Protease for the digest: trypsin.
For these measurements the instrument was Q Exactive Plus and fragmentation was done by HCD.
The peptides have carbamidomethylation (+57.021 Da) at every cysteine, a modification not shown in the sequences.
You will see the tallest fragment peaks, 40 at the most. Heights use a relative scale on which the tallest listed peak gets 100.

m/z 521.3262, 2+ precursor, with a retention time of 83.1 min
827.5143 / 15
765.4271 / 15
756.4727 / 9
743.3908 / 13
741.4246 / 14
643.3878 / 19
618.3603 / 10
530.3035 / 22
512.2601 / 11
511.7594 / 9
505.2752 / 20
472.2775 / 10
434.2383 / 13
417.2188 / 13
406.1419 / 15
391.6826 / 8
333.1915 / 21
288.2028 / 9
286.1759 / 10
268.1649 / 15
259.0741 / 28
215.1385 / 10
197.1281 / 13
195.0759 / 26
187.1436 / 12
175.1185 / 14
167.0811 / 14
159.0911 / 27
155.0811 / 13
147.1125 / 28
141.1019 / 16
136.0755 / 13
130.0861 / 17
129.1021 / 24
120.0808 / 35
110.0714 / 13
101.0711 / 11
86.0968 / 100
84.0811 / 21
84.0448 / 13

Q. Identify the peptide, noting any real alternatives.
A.
1. ITALLIAGNR	99%

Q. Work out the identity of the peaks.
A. 175.12 -> y1, 417.22 -> y4, 530.30 -> y5, 643.39 -> y6, 756.47 -> y7, 827.51 -> y8, 215.14 -> b2, 286.18 -> b3, 197.13 -> b2-H2O, 268.16 -> b3-H2O, 187.14 -> a2, 86.10 -> imm L/I
Probable second peptide in the scan: QM[+15.9949]FLATWK (2+, m/z 520.77): 147.11 -> y1, 333.19 -> y2, 434.24 -> y3, 505.28 -> y4, 618.36 -> y5, 765.43 -> y6